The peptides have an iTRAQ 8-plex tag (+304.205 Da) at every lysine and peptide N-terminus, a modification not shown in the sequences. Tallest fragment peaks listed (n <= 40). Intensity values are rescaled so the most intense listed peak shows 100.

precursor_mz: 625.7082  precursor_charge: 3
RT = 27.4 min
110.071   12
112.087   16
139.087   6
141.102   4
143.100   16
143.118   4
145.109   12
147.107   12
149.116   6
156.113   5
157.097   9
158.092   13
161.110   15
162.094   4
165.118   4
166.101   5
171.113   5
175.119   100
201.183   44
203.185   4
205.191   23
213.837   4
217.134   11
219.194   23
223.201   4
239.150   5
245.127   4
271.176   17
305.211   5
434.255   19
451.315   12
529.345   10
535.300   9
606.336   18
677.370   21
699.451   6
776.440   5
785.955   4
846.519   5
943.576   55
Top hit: ETAAVRPFAVAAVLR 99%
Modified residues: only the fixed ones
Matched intensity: 59%
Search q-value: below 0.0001
Measured neutral mass: 1874.103 Da
Labelled peaks:
112.087,immonium R-NH3
143.118,internal-AV-CO
158.092,y1-NH3
171.113,internal-AV
175.119,y1
217.134,internal-PF-CO
245.127,internal-PF
271.176,y2-NH3
305.211,whole tag
434.255,b1
529.345,y5
535.300,b2
606.336,b3
677.370,b4
699.451,y7
776.440,b5
785.955,b13-NH3 2+
846.519,y8
943.576,y9

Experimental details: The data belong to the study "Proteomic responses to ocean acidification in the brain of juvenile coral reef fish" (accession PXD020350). The sample comes from Acanthochromis polyacanthus. Experimental condition: material: whole brain; time: juvenile, 5 weeks old; extract: protein, tryptic peptides, SCX fractionated; mixed channels: control and elevated CO2 (short-term, long-term, inter-generational) for sensitive and tolerant parental phenotypes. Proteolysis was carried out with trypsin. The instrument used was Q Exactive HF.